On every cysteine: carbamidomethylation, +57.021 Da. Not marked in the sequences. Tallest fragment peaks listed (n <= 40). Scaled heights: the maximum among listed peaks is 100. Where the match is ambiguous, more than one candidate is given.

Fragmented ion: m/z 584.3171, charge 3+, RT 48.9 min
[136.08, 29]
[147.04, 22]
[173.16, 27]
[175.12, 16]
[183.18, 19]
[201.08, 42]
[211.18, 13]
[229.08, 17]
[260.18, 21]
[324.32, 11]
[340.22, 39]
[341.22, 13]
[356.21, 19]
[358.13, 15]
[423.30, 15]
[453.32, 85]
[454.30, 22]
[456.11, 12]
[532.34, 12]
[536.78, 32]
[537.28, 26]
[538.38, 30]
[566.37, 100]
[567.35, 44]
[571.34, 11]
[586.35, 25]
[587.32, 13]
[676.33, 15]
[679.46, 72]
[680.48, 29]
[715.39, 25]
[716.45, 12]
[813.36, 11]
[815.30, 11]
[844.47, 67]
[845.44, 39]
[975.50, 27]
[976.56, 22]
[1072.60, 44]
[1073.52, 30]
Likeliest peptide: IPIEIIPMEEYYLK
Conf.: 99%
Theoretical neutral mass: 1749.9263 Da | Precursor mass error: +1.8 ppm | Bond coverage: 12 of 13 | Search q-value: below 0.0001 | Source protein: Valine--tRNA ligase (Nmar_1477, A9A4R9) | Position in protein: 347-360 | Organism: Nitrosopumilus maritimus | Order not fixed by the main ion series: I1-P2
Ion assignments:
136.08: imm. Y
147.04: y1
183.18: a2
211.18: b2
260.18: y2
324.32: b3
340.22: b6^2
358.13: y5^2
423.30: y3
453.32: b4
536.78: y8^2
538.38: a5
566.37: b5
567.35: b5 iso1
586.35: y4
587.32: y4 iso1
679.46: b6
680.48: b6 iso1
715.39: y5
716.45: y5 iso1
844.47: y6
845.44: y6 iso1
975.50: y7
1072.60: y8
1073.52: y8 iso1

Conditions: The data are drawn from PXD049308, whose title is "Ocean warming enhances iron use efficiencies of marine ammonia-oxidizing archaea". The sample material stems from Nitrosopumilus maritimus SCM1. Sample conditions: strain: SCM1; material: whole cells; medium: trace metal clean medium with 1 mM ammonia. The protease here was trypsin. Measurements were performed with Orbitrap Fusion as the instrument. Low-resolution MS/MS; allow 0.5 m/z on fragment masses.